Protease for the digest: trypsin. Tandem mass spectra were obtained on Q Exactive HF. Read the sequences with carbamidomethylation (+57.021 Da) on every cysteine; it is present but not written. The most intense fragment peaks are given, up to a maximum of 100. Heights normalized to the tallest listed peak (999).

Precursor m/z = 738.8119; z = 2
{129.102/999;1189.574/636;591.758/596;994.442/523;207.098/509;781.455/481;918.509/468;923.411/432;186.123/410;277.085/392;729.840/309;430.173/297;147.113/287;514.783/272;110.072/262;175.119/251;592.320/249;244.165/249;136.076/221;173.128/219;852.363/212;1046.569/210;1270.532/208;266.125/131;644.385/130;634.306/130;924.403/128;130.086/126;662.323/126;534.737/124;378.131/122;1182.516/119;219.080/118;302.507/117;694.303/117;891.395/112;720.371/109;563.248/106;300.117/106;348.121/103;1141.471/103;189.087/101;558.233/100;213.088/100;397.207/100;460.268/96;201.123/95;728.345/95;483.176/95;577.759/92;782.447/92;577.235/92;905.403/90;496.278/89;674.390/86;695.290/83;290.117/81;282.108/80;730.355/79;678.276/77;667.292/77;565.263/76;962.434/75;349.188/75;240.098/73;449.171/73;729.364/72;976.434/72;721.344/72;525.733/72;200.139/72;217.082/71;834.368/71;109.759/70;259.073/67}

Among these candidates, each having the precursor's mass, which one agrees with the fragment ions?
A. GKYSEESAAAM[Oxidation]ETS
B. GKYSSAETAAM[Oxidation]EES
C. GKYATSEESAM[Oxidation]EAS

A
Match counts for b and y ions: 11 for A, 2 for B and 2 for C.

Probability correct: 99%
Ion assignments:
136.08 → Y immonium
186.12 → b2
189.09 → y2-H2O
207.10 → y2
290.12 → int(AAM[Oxidation])
348.12 → int(AM[Oxidation]E)
349.19 → b3
378.13 → int(M[Oxidation]ET)
449.17 → int(AM[Oxidation]ET)
483.18 → y4
565.26 → b5
678.28 → y7-H2O
694.30 → b6
834.37 → b8-H2O
852.36 → b8
905.40 → b9-H2O
923.41 → b9
976.43 → b10-H2O
994.44 → b10
1141.47 → b11
1270.53 → b12